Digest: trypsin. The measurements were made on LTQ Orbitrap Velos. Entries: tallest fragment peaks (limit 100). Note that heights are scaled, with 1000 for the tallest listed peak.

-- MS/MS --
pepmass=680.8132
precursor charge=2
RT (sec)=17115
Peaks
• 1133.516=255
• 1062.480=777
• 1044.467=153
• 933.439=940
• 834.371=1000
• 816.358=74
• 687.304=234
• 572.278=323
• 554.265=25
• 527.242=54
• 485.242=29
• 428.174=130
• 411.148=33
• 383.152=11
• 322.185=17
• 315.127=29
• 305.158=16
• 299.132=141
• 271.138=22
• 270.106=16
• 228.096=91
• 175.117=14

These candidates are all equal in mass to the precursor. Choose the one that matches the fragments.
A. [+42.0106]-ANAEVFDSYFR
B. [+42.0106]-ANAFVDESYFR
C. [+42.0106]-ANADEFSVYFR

Chosen: A ([+42.0106]-ANAEVFDSYFR).

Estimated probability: 99%
Marked peaks: 175.12 (y1+) | 322.19 (y2+) | 485.24 (y3+) | 572.28 (y4+) | 687.30 (y5+) | 834.37 (y6+) | 933.44 (y7+) | 1062.48 (y8+) | 1133.52 (y9+) | 228.10 (b2+) | 299.13 (b3+) | 428.17 (b4+) | 527.24 (b5+) | 305.16 (y2-NH3+) | 554.27 (y4-H2O+) | 816.36 (y6-H2O+) | 1044.47 (y8-H2O+) | 411.15 (b4-NH3+) | 271.14 (a3+) | 315.13 (int(NAE))